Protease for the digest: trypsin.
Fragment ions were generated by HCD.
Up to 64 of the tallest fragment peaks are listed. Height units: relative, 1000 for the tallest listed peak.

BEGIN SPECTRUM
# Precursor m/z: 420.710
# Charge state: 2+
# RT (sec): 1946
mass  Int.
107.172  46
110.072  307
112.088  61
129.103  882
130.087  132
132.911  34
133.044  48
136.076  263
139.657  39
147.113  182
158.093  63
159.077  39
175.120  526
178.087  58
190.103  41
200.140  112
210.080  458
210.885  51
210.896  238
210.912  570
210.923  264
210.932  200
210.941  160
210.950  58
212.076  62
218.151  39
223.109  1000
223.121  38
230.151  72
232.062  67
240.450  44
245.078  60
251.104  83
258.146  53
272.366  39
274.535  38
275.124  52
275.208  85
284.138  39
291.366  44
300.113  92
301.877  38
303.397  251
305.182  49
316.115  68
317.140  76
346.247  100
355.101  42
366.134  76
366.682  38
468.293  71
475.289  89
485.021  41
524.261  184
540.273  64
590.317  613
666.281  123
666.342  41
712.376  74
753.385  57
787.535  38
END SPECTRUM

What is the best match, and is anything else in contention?
SYDEAKK - 99%

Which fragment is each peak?
ion	m/z
y1	147.113
y2	275.208
y3	346.247
y4	475.289
y5	590.317
y6	753.385
b2	251.104
b3	366.134
y1-H2O	129.103
y1-NH3	130.087
a2	223.109
int(DEA)	316.115
imm(Y)	136.076